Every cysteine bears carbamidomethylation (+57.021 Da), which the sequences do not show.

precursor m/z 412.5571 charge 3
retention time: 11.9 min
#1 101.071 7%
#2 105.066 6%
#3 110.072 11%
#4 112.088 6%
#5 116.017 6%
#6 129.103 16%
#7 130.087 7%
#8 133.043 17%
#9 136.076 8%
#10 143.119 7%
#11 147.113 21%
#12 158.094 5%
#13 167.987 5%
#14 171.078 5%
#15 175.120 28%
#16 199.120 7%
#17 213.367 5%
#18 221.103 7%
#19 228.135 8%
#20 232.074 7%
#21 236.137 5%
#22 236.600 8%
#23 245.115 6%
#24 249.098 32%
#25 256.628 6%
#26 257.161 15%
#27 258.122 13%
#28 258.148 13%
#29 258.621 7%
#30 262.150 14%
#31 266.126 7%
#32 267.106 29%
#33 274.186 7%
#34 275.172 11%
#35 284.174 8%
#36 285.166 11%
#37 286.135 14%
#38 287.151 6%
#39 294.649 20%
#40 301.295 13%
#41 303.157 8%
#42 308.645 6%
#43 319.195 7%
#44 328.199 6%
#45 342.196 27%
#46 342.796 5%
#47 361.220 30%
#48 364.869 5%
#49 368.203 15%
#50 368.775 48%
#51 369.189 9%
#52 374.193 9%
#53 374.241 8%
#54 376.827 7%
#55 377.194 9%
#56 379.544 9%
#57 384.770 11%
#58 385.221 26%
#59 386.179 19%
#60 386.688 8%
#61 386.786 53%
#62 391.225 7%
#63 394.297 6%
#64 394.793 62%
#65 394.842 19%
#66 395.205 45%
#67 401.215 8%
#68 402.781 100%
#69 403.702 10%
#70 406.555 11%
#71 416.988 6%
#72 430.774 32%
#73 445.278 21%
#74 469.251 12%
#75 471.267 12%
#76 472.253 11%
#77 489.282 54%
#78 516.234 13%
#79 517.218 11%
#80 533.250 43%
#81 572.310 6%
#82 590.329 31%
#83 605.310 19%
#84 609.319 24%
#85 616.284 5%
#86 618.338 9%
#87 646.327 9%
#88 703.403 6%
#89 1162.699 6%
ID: RQTM(ox)LTQSVR, 99%
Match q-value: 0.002
Protein match: Cartilage intermediate layer protein 1 (CILP, O75339)
Location: 22-31
Measured neutral mass: 1234.649 Da
Cleavage: one end was not made by the enzyme
Order not shown by the fragments: R1-Q2, T3-M4
Interpreted peaks:
m/z 101.071: imm. Q
m/z 112.088: imm. R-NH3
m/z 158.094: y1-NH3+
m/z 175.120: y1+
m/z 236.137: y4-H2O++
m/z 257.161: y2-NH3+
m/z 258.122: b4-H2O++
m/z 274.186: y2+
m/z 285.166: b2+
m/z 287.151: y5-NH3++
m/z 361.220: y3+
m/z 368.203: b3-H2O+
m/z 369.189: b3-NH3+
m/z 374.193: b6++
m/z 391.225: p-CH4SO+++
m/z 406.555: p-H2O+++
m/z 469.251: b4-CH4SO+
m/z 471.267: y4-H2O+
m/z 472.253: y4-NH3+
m/z 489.282: y4+
m/z 533.250: b4+
m/z 572.310: y5-H2O+
m/z 590.329: y5+
m/z 618.338: a5+
m/z 646.327: b5+
m/z 703.403: y6+

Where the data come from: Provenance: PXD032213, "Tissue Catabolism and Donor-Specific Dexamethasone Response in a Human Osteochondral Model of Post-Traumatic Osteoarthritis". Species sampled: Homo sapiens. Sample conditions: material: articular cartilage; clinical group: normal (Collins grade 0-1); treatment: no treatment; time: 21 days culture; medium: low-glucose phenol red-free DMEM. Enzyme used for proteolysis: trypsin. Measured on Q Exactive HF-X (HCD).